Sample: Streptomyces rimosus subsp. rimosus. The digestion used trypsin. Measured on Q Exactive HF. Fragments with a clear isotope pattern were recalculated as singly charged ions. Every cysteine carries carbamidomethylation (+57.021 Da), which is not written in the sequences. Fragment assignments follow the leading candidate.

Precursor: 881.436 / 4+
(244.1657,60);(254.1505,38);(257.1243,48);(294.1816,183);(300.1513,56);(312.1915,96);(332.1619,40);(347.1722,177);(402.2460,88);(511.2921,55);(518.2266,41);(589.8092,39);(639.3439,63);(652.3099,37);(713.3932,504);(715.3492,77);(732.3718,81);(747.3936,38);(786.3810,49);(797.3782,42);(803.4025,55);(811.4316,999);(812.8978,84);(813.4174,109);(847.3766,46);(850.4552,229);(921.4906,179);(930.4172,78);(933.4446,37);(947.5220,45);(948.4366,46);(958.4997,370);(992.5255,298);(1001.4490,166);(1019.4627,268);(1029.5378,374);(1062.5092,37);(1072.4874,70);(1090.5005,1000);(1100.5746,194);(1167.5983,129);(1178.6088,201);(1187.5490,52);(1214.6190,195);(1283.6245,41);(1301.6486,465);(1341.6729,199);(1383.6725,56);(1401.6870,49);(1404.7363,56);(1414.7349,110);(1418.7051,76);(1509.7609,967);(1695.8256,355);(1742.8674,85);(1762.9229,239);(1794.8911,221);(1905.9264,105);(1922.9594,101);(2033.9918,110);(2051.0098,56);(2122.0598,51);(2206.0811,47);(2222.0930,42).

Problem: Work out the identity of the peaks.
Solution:
  402.2460 y3 +QVR
  713.3932 y6 +PVD
  850.4552 y7 +H
  921.4906 y8 +A
  992.5255 y9 +A
  1178.6088 y10 +W
  589.8092 y10 2+
  1341.6729 y11 +Y
  1509.7609 y13 +PA
  812.8978 y14 2+ +D
  1695.8256 y15 +A
  1794.8911 y16 +V
  1922.9594 y17 +Q
  2051.0098 y18 +Q
  2122.0598 y19 +A
  847.3766 b7
  1019.4627 b9 +TA
  1090.5005 b10 +A
  1187.5490 b11 +P
  1401.6870 b13 +LT
  1905.9264 y17-NH3
  2033.9918 y18-NH3
  2206.0811 y20-NH3
  930.4172 b8-H2O
  1001.4490 b9-H2O
  1072.4874 b10-H2O
  1383.6725 b13-H2O
  1062.5092 a10
  257.1243 internal-QQ
  294.1816 internal-PLT-H2O
  312.1915 internal-PLT
  332.1619 internal-PAY
  511.2921 internal-PLTAQ
  639.3439 internal-PLTAQQ

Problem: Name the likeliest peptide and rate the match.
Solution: TVVHSCYTAAPLTAQQVADPAYWAAHPVDQVR
Confidence in the match: almost certain, 99%

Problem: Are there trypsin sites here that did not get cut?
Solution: It has none.

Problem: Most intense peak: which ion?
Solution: For m/z 1090.5005, the assignment is b10: the first 10 residues (TVVHSCYTAA), charge 1+.

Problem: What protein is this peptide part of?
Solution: Phthiocerol synthesis polyketide synthase type I PpsE (ppsE2, A0ABY3YTL1), residues 234 to 265.